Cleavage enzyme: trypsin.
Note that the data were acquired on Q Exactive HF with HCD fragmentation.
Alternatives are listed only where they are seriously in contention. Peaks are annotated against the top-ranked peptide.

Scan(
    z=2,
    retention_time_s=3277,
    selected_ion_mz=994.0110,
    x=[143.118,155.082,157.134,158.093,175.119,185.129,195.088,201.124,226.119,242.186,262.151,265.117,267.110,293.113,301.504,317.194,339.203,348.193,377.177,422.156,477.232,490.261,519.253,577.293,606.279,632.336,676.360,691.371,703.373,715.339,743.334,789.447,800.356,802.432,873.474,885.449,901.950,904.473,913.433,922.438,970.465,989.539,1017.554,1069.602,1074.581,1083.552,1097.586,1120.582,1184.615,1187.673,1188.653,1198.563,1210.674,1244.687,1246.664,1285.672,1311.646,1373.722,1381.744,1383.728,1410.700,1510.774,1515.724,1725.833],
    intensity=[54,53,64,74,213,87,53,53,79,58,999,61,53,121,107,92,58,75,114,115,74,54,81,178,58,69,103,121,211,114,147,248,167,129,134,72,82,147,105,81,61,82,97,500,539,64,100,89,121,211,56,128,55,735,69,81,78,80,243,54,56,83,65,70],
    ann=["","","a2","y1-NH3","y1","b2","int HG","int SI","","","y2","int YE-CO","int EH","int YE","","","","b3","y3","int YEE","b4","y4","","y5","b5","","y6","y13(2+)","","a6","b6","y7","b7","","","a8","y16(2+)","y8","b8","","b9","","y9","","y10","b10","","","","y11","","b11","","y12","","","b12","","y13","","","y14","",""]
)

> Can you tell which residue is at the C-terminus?
Residue: arginine (R).

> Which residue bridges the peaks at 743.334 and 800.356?
gap=57.022; residue=glycine (G); residue mass=57.021

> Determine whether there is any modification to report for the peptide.
The answer is no.

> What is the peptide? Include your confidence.
ALYEEHGLGLDIVSIDSR
Match confidence: confident
Alternative assignments: none found

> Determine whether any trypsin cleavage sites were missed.
No, none.

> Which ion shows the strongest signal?
The ion at m/z 262.151 is y2, corresponding to the last 2 residues (SR), charge 1+.

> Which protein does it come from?
Thioesterase family protein (OGH68_27430, A0ABY6ICU6), residues 60 to 77.

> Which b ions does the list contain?
b2, b3, b4, b5, b6, b7, b8, b9, b10, b11 and b12.